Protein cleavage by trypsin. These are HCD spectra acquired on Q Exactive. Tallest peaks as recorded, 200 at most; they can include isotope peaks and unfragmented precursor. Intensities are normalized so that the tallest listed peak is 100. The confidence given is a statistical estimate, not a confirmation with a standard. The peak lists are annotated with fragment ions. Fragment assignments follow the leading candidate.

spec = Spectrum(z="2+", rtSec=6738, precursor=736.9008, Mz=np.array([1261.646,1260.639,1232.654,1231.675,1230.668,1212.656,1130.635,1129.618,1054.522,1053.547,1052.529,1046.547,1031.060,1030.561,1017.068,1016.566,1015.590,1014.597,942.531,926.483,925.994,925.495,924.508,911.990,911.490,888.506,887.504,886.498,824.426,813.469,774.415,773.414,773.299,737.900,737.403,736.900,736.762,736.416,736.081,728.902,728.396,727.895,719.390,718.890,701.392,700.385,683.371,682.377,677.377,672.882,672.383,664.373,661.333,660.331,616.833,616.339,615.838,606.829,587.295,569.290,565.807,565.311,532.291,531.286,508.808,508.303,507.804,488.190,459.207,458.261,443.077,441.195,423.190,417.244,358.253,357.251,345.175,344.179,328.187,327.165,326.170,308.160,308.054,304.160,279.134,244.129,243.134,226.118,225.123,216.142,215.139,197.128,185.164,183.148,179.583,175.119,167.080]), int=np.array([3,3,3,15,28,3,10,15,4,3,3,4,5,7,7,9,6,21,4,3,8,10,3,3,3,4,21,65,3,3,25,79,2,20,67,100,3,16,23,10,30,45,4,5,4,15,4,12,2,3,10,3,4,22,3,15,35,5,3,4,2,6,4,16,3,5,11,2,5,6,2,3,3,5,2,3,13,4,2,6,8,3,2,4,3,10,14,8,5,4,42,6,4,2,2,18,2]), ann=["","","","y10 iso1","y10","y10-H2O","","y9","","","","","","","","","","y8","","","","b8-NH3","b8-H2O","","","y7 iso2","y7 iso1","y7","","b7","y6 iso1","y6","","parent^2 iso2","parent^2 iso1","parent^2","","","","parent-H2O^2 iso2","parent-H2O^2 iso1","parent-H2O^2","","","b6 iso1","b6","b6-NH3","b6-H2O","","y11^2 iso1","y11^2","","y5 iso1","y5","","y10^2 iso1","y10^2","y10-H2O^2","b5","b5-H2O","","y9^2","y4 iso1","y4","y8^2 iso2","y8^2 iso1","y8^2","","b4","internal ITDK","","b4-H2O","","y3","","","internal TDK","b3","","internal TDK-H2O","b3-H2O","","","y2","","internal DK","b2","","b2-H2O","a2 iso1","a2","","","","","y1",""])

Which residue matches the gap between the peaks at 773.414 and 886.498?
Between the peaks lies a gap of 113.084, matching leucine or isoleucine (L/I), for which the residue mass is 113.084.

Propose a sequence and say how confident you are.
EITDKILENLER
How sure: very strong, 99%
Could also be: none found

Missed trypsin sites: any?
1 missed, following K5.

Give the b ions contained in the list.
b2, b3, b4, b5, b6 and b7.

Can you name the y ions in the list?
y1, y2, y3, y4, y5, y6, y7, y8, y9, y10 and y11.